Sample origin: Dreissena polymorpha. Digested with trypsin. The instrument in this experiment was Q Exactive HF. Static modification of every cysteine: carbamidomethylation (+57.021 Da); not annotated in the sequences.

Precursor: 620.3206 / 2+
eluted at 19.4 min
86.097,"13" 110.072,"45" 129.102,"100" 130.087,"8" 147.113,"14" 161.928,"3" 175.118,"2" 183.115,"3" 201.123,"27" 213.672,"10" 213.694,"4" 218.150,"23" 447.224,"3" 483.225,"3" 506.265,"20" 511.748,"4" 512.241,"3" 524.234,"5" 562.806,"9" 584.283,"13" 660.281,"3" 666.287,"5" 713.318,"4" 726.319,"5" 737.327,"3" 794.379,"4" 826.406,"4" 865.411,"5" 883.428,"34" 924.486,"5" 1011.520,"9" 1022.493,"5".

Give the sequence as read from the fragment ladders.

A neutral mass of 1238.627 Da follows from the precursor at m/z 620.3206 with charge 2+.

y series (read from the C-terminus; start 19.018, water plus a proton):
y1 147.113: +128.095 = K
y2 218.150: +71.037 = A
y4 447.224: +229.074 = a gap consistent with D + N
y5 584.283: +137.059 = H
y6 713.318: +129.035 = E
y7 826.406: +113.088 = L/I
y8 883.428: +57.022 = G
y9 1011.520: +128.092 = K
MH+ - last y ion: 228.11 = a gap consistent with D + L/I, or E + V

Reading, N- to C-terminus: [gap 228.11]KGLEH[gap 229.074]AK (unresolved stretches are given as masses). I and L are not distinguished.

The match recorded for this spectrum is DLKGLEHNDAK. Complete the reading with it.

228.11 Da is DL, whose residues add up to 228.111.
229.074 Da is ND, whose residues add up to 229.070.
Its calculated mass is 1238.626 Da, and the precursor gives 1238.627.

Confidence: 0.99
Annotated peaks:
  147.113 y(1)
  218.150 y(2)
  447.224 y(4)
  584.283 y(5)
  713.318 y(6)
  826.406 y(7)
  883.428 y(8)
  1011.520 y(9)
  506.265 y(9)^2
  562.806 y(10)^2
  1022.493 b(9)
  511.748 b(9)^2
  129.102 y(1)-18
  130.087 y(1)-17
  865.411 y(8)-18
  201.123 a(2)
  86.097 immonium L/I
  110.072 immonium H